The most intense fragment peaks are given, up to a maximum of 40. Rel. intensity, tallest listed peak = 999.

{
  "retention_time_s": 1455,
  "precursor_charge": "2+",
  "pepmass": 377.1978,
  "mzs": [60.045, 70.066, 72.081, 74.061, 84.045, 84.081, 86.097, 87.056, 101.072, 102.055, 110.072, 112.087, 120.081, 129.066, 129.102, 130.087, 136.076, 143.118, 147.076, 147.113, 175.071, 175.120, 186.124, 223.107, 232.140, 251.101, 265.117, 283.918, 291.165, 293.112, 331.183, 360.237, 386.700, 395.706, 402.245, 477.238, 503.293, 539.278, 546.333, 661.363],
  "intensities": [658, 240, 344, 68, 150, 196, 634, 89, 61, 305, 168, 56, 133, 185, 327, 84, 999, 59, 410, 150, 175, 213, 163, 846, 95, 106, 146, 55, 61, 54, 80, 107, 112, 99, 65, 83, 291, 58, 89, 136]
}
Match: SYSLAGR
Conf.: 0.70
Other contenders: SYGSIAR [0.10]
More than one sequence is compatible with the scan.
Precursor neutral mass: 752.381 Da
Labelled peaks, assuming the first:
60.045 → a1
86.097 → Imm-L/I
101.072 → internal AG-28
112.087 → Imm-R-17
129.066 → internal AG
136.076 → Imm-Y
175.120 → y1
223.107 → a2
232.140 → y2
251.101 → b2
503.293 → y5

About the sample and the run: The sample was sourced from Homo sapiens. Sample details: strain: HEK293; material: cell lysate; extract: GFP-Trap affinity pull-down. Protease: trypsin. Instrument and fragmentation method: Q Exactive HF-X, HCD.